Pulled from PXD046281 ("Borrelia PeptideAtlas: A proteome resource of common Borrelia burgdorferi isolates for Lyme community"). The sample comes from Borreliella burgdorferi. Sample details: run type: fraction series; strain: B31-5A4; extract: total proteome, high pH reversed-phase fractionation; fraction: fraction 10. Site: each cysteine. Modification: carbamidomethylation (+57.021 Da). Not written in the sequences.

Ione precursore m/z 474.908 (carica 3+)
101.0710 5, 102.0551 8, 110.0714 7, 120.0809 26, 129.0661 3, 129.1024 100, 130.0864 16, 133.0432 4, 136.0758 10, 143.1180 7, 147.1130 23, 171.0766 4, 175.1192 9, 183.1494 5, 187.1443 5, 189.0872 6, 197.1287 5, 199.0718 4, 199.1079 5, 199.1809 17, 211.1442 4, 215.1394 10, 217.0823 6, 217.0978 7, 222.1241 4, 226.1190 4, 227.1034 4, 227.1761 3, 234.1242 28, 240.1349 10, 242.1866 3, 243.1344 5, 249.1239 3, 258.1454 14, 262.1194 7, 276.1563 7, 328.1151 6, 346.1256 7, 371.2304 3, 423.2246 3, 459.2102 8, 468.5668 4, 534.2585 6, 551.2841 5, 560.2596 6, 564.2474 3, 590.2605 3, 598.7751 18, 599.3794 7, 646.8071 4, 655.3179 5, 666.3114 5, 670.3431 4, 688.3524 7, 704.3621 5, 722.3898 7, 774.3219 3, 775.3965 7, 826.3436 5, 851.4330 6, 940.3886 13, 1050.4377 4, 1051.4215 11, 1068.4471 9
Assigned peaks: 101.0710 -> Imm-Q | 102.0551 -> Imm-E | 120.0809 -> Imm-F | 129.1024 -> y1-H2O | 130.0864 -> y1-NH3 | 133.0432 -> Imm-C(cam) | 147.1130 -> y1 | 199.1809 -> a2 | 227.1761 -> b2 | 258.1454 -> y2-H2O | 276.1563 -> y2 | 423.2246 -> y3 | 534.2585 -> y4-NH3 | 551.2841 -> y4 | 590.2605 -> y9-NH3++ | 598.7751 -> y9++ | 646.8071 -> y10-NH3++ | 655.3179 -> y10++ | 666.3114 -> y5 | 826.3436 -> y6 | 940.3886 -> y7 | 1050.4377 -> y8-H2O | 1051.4215 -> y8-NH3 | 1068.4471 -> y8
Sequence: LIKQNCDQFEK, probability 99%
Mods: only the fixed ones
Measured neutral mass: 1421.702 Da